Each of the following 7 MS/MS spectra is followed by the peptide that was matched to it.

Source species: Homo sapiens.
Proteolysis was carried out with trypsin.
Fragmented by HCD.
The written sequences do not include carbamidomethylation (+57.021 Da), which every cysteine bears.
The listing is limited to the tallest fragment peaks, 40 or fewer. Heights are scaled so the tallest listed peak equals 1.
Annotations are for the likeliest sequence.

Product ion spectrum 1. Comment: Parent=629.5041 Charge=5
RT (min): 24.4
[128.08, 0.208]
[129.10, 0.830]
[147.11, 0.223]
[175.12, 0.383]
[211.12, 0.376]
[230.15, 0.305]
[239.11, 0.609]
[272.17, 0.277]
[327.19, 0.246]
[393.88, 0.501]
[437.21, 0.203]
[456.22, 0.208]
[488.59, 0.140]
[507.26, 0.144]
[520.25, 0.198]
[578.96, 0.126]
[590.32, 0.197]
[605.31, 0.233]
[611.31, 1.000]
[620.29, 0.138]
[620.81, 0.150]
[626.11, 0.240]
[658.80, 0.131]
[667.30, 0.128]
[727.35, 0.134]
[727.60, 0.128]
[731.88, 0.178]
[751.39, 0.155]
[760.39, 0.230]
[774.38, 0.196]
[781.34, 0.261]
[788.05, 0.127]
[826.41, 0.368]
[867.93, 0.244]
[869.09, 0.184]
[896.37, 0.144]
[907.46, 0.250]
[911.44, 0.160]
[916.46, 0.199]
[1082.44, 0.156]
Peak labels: 175.12 -> y1 | 272.17 -> y2 | 327.19 -> y5^2+ | 590.32 -> y10^2+ | 393.88 -> y10^3+ | 731.88 -> y13^2+ | 760.39 -> y14^2+ | 507.26 -> y14^3+ | 867.93 -> y16^2+ | 578.96 -> y16^3+ | 916.46 -> y17^2+ | 611.31 -> y17^3+ | 788.05 -> y22^3+ | 869.09 -> y25^3+ | 751.39 -> y14-H2O^2+ | 907.46 -> y17-H2O^2+ | 230.15 -> int TK
Leading candidate: (pyro)-QQPTTEGGDGETKPSQGPADGSRPEPQRPR
Match probability: 90%
Calculated monoisotopic mass: 3142.4664 Da; Protein match: Y-box-binding protein 2 (YBX2, Q9Y2T7); Protein's organism: Homo sapiens; Precursor neutral mass: 3142.484 Da; Order not shown by the fragments: Q1-T5, E6-G8, D9-K13, S15-Q16, P18-D20, G21-E25, P26-R28

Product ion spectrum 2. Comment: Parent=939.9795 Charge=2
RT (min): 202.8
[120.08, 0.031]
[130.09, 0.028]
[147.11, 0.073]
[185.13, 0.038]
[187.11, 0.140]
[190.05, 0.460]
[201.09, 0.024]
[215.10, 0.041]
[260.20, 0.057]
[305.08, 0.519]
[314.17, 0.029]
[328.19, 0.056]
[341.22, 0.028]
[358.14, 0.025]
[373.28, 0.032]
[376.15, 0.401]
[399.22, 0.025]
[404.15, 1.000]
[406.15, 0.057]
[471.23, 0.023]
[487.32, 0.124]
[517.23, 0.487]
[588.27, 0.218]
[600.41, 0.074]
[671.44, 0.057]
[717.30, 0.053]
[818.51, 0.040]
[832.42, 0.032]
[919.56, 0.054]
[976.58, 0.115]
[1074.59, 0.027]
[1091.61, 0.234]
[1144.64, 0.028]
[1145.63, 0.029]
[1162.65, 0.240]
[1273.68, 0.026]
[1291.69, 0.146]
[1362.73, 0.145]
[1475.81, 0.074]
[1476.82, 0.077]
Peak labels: 147.11 -> y1 | 260.20 -> y2 | 373.28 -> y3 | 487.32 -> y4 | 600.41 -> y5 | 671.44 -> y6 | 818.51 -> y7 | 919.56 -> y8 | 976.58 -> y9 | 130.09 -> y1-NH3 | 1144.64 -> y11-NH3 | 1273.68 -> y12-NH3 | 120.08 -> immonium F | 1145.63 -> y11-NH3 isotope
Leading candidate: (carb)-M(ox)DVLAEANGTFALNLLK
Match probability: 90%
Calculated monoisotopic mass: 1877.9557 Da; Protein match: Serpin B6 (SERPINB6, P35237); Protein's organism: Homo sapiens; Precursor neutral mass: 1877.944 Da; Order not shown by the fragments: M1-N8

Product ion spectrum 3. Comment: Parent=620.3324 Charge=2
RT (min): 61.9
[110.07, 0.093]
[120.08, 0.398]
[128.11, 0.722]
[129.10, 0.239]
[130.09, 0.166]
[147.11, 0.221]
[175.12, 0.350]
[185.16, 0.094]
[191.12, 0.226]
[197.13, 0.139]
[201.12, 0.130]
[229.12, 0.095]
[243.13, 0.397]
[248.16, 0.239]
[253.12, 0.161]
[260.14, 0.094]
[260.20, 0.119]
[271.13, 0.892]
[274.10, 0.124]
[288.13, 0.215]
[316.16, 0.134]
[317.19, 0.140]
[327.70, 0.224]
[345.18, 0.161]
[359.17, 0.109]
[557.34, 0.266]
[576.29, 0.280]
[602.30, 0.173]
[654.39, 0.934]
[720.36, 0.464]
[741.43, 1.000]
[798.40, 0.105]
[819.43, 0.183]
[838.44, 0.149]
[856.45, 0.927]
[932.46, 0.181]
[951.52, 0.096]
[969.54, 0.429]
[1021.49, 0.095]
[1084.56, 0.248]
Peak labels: 175.12 -> y1 | 557.34 -> y5 | 654.39 -> y6 | 327.70 -> y6^2+ | 741.43 -> y7 | 856.45 -> y8 | 969.54 -> y9 | 1084.56 -> y10 | 271.13 -> b2 | 838.44 -> y8-H2O | 951.52 -> y9-H2O | 253.12 -> b2-H2O | 128.11 -> a1 | 243.13 -> a2 | 201.12 -> int DI-CO | 229.12 -> int DI
Leading candidate: (ac)-LDIDSPPITAR
Match probability: 99%
Calculated monoisotopic mass: 1238.6507 Da; Protein match: Pyruvate kinase PKM (PKM, P14618); Protein's organism: Homo sapiens; Precursor neutral mass: 1238.650 Da; Order not shown by the fragments: P7-A10

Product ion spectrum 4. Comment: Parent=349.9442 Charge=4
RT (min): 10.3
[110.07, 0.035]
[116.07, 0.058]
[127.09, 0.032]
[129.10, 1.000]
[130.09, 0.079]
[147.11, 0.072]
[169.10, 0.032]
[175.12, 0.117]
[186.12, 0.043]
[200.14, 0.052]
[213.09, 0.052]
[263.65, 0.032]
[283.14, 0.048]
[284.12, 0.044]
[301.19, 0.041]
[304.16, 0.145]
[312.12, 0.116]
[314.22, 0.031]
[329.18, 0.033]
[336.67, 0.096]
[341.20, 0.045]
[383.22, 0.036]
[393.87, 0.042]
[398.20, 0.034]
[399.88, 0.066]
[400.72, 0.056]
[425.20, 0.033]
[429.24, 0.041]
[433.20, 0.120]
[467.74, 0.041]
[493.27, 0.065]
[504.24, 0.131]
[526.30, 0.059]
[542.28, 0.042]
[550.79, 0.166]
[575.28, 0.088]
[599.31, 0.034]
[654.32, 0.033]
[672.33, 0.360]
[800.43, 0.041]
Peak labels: 175.12 -> y1 | 304.16 -> y2 | 433.20 -> y3 | 504.24 -> y4 | 575.28 -> y5 | 672.33 -> y6 | 336.67 -> y6^2+ | 800.43 -> y7 | 400.72 -> y7^2+ | 493.27 -> y9^2+ | 329.18 -> y9^3+ | 550.79 -> y10^2+ | 599.31 -> y11^2+ | 399.88 -> y11^3+ | 200.14 -> b2 | 654.32 -> y6-H2O | 542.28 -> y10-NH3^2+ | 169.10 -> int PA | 186.12 -> int GK | 213.09 -> int PN(deam) | 314.22 -> int GKK | 398.20 -> int KPN(deam)G | 429.24 -> int N(deam)GKK | 526.30 -> int PN(deam)GKK
Leading candidate: AKPN(deam)GKKPAAEER
Match probability: 99%
Calculated monoisotopic mass: 1395.7470 Da; Protein match: MOB kinase activator 2 (MOB2, Q70IA6); Protein's organism: Homo sapiens; Precursor neutral mass: 1395.748 Da; Order not shown by the fragments: A1-K2, G5-K6

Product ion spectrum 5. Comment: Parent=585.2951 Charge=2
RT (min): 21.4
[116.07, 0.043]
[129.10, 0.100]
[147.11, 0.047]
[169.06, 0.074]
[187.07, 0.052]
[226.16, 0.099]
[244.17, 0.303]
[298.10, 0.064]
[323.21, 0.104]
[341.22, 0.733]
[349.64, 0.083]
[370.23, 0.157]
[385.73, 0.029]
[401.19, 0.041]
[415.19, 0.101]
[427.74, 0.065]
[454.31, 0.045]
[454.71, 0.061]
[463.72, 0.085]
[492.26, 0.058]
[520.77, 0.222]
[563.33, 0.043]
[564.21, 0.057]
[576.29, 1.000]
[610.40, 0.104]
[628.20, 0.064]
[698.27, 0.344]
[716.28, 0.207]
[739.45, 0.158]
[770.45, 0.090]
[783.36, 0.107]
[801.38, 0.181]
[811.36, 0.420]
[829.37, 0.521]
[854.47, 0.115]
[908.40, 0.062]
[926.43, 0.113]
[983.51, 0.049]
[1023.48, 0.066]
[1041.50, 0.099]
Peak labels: 147.11 -> y1 | 244.17 -> y2 | 341.22 -> y3 | 454.31 -> y4 | 610.40 -> y5 | 739.45 -> y6 | 370.23 -> y6^2+ | 854.47 -> y7 | 427.74 -> y7^2+ | 983.51 -> y8 | 492.26 -> y8^2+ | 520.77 -> y9^2+ | 187.07 -> b2 | 716.28 -> b6 | 829.37 -> b7 | 415.19 -> b7^2+ | 926.43 -> b8 | 463.72 -> b8^2+ | 1023.48 -> b9 | 129.10 -> y1-H2O | 226.16 -> y2-H2O | 323.21 -> y3-H2O | 169.06 -> b2-H2O | 298.10 -> b3-H2O | 698.27 -> b6-H2O | 349.64 -> b6-H2O^2+ | 811.36 -> b7-H2O | 908.40 -> b8-H2O | 454.71 -> b8-H2O^2+ | 801.38 -> a7 | 576.29 -> precursor-H2O^2+
Leading candidate: EGEDERLPPK
Match probability: 99%
Calculated monoisotopic mass: 1168.5724 Da; Protein match: CXADR-like membrane protein (CLMP, Q9H6B4); Protein's organism: Homo sapiens; Precursor neutral mass: 1168.576 Da; Order not shown by the fragments: none

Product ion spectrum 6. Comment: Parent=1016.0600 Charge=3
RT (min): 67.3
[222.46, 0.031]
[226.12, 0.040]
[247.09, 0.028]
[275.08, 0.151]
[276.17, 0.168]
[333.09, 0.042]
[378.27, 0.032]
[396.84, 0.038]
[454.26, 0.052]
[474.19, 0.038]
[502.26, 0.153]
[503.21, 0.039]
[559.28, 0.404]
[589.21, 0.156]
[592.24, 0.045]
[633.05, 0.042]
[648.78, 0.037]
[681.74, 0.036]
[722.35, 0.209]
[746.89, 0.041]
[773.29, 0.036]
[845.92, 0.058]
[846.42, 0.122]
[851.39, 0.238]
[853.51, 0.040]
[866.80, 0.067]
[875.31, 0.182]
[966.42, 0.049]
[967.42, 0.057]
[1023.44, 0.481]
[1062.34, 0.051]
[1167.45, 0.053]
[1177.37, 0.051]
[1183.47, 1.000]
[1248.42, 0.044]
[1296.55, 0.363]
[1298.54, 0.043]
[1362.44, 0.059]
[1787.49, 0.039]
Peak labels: 276.17 -> y2 | 502.26 -> y4 | 559.28 -> y5 | 722.35 -> y6 | 851.39 -> y7 | 966.42 -> y8 | 1023.44 -> y9 | 1183.47 -> y10 | 592.24 -> y10^2+ | 1296.55 -> y11 | 648.78 -> y11^2+ | 474.19 -> b4 | 589.21 -> b5 | 1062.34 -> b10 | 1177.37 -> b11 | 1248.42 -> b12 | 1362.44 -> b13 | 681.74 -> b13^2+ | 875.31 -> b16^2+ | 503.21 -> y9-H2O^2+ | 226.12 -> b2-H2O | 866.80 -> b16-NH3^2+ | 247.09 -> int NC-CO | 275.08 -> int NC | 333.09 -> int CGD | 967.42 -> y8 isotope
Leading candidate: DKDDDGGEDDDANCNLICGDEYGPETR via the M+1 peak
Match probability: 90%
Calculated monoisotopic mass: 3044.1520 Da; Protein match: ATP-dependent RNA helicase A (DHX9, Q08211); Protein's organism: Homo sapiens; Precursor neutral mass: 3045.158 Da (M+1 peak); Order not shown by the fragments: D1-D4, G6-D10, C14-L16, P24-E25, T26-R27

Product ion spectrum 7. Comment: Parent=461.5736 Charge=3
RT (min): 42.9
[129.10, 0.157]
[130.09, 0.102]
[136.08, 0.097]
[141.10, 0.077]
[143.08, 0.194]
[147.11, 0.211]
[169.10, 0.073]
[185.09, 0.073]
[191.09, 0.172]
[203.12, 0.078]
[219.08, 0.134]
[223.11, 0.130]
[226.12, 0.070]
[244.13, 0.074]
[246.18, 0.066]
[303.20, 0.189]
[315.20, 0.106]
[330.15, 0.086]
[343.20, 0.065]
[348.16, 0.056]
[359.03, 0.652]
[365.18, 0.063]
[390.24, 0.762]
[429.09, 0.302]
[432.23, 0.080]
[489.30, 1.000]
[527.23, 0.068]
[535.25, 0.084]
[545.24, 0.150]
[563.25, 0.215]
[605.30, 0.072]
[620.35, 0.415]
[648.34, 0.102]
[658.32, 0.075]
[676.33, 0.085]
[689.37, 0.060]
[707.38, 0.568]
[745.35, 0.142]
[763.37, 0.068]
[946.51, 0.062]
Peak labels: 147.11 -> y1 | 246.18 -> y2 | 303.20 -> y3 | 390.24 -> y4 | 489.30 -> y5 | 620.35 -> y6 | 707.38 -> y7 | 169.10 -> b2 | 563.25 -> b6 | 676.33 -> b7 | 763.37 -> b8 | 129.10 -> y1-H2O | 130.09 -> y1-NH3 | 689.37 -> y7-H2O | 946.51 -> y10-H2O | 545.24 -> b6-H2O | 658.32 -> b7-H2O | 745.35 -> b8-H2O | 141.10 -> a2 | 535.25 -> a6 | 648.34 -> a7 | 185.09 -> int PS | 191.09 -> int SM-CO | 219.08 -> int SM | 226.12 -> int VSG-H2O | 244.13 -> int VSG | 330.15 -> int PSY-H2O | 343.20 -> int VSGV | 348.16 -> int PSY | 605.30 -> int PSYSGL | 136.08 -> immonium Y
Leading candidate: APSYSGLSMVSGVK
Match probability: 99%
Calculated monoisotopic mass: 1381.6912 Da; Protein match: Spastin (SPAST, Q9UBP0); Protein's organism: Homo sapiens; Precursor neutral mass: 1381.699 Da; Order not shown by the fragments: A1-P2, S3-G6